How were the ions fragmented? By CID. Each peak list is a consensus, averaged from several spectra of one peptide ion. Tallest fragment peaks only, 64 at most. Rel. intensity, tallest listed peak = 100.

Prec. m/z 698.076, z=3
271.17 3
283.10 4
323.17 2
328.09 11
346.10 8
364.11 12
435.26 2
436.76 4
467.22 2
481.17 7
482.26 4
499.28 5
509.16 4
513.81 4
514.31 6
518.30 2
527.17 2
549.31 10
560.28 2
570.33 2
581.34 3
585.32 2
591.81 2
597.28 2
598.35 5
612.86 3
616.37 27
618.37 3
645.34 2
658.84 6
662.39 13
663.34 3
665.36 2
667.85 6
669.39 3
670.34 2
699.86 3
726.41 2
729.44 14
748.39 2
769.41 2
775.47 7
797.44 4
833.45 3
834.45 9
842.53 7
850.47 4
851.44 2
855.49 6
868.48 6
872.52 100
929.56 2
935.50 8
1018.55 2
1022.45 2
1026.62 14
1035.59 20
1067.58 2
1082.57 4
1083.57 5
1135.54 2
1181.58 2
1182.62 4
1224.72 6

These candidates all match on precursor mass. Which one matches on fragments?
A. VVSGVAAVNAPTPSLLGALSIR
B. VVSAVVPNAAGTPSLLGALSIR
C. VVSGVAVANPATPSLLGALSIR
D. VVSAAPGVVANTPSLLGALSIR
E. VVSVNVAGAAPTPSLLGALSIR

Option E.

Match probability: 0.99
Interpreted peaks:
- 271.17: y2-NH3
- 482.26: b5-NH3
- 499.28: b5
- 513.81: y10++
- 598.35: b6
- 612.86: y12++
- 616.37: y6
- 669.39: b7
- 726.41: b8
- 729.44: y7
- 797.44: b9
- 842.53: y8
- 850.47: b10-H2O
- 851.44: b10-NH3
- 868.48: b10
- 929.56: y9
- 1026.62: y10
- 1224.72: y12